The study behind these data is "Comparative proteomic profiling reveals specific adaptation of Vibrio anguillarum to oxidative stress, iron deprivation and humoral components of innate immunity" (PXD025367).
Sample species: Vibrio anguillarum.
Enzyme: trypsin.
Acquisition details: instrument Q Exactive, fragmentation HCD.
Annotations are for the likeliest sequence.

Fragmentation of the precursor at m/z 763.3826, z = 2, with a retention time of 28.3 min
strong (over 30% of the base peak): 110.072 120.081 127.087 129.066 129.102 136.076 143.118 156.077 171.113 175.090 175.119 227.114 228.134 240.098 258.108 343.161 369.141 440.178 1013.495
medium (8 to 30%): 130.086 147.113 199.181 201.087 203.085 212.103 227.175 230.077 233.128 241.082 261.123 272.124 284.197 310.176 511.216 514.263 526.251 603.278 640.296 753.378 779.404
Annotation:
a2: 143.118
y8: 1013.495
b2: 171.113
y1-H2O: 129.102
Imm-Y: 136.076
IND internal: 343.161
y1: 147.113
y5: 640.296
y1-NH3: 130.086
y6: 753.378
b3: 284.197
y4: 526.251
PYLND internal: 603.278
y2: 310.176
Assignment: GLINDPYLNDTYK
Confidence: secure, 99%
PTMs: none
Chemical formula: C69H104N16O23
Precursor error: +3.0 ppm
Explained intensity: 32%
Bond coverage: 8 of 12
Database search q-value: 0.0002
Stretches of unproven order: G1-L2, N4-D5, P6-Y7, D10-T11